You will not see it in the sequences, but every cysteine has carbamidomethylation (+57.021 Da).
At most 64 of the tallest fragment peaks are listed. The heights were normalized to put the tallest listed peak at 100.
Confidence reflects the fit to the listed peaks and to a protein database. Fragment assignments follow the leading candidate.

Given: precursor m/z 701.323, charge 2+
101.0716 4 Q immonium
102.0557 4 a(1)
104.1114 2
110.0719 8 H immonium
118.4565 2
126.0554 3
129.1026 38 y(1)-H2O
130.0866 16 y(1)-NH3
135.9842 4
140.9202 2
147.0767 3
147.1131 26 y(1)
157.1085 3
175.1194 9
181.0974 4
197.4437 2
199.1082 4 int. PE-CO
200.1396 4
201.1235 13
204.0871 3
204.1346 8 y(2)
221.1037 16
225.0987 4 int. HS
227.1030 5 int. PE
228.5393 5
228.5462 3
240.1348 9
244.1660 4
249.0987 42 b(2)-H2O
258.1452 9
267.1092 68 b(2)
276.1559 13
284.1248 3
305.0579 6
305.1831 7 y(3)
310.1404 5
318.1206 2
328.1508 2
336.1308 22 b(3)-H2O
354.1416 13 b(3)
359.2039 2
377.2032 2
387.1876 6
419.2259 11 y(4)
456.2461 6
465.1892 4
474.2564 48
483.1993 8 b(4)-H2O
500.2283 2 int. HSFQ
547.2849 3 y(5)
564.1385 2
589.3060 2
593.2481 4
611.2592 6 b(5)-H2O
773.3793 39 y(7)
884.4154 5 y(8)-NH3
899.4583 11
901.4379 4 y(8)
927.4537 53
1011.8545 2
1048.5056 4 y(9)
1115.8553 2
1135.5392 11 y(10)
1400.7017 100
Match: EHSFQPEQNTGK, firm, 99%
Backbone bonds with an ion: 9 of 11
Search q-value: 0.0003
Protein: WD repeat-containing protein 18 (Wdr18, Q4VBE8)

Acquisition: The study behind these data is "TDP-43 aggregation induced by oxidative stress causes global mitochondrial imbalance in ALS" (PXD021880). The analysed material came from Mus musculus. enzyme=trypsin. Spectra were acquired on Q Exactive HF. Fragment m/z values are singly charged equivalents where a charge could be assigned, and as recorded otherwise.